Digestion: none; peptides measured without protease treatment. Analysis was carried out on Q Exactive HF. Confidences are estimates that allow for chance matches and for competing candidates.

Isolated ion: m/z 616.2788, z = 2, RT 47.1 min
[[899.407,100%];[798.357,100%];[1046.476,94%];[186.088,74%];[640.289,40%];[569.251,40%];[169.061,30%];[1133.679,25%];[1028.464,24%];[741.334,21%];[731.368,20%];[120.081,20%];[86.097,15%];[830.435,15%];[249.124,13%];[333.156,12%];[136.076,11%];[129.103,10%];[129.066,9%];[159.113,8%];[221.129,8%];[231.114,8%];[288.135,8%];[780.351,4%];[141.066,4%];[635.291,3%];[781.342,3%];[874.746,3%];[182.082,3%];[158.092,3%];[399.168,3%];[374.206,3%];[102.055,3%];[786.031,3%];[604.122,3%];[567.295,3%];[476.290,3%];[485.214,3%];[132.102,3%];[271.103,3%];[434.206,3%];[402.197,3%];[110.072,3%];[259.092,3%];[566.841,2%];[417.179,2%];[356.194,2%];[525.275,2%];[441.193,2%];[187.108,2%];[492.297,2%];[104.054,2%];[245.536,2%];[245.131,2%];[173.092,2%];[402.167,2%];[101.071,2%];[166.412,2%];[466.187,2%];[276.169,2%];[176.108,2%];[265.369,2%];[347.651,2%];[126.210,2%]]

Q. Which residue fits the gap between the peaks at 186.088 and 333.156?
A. The separation is 147.068, consistent with phenylalanine (F) at residue mass 147.068.

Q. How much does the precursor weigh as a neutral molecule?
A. The calculation (m/z − 1.00728) × 2 returns 1230.543 Da.

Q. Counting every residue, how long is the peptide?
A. Number of residues: 12.

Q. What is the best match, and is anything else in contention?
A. GQFTGTAGACRY [0.99]

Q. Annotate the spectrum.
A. imm(Q) 101.071 | imm(F) 120.081 | AG internal 129.066 | imm(Y) 136.076 | a(2) 158.092 | b(2)-NH3 169.061 | TA internal 173.092 | y(1) 182.082 | b(2) 186.088 | FT-CO internal 221.129 | FT-H2O internal 231.114 | FT internal 249.124 | b(3) 333.156 | b(4)-NH3 417.179 | b(4) 434.206 | y(3) 441.193 | y(5) 569.251 | y(6) 640.289 | y(7) 741.334 | y(8)-H2O 780.351 | y(8) 798.357 | y(9) 899.407 | y(10)-H2O 1028.464 | y(10) 1046.476

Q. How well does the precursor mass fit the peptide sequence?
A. The calculated value is m/z 616.2799, and the resulting error is -1.7 ppm.

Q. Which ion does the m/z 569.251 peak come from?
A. m/z 569.251 is labelled y(5), which refers to the last 5 residues (GACRY), charge 1+.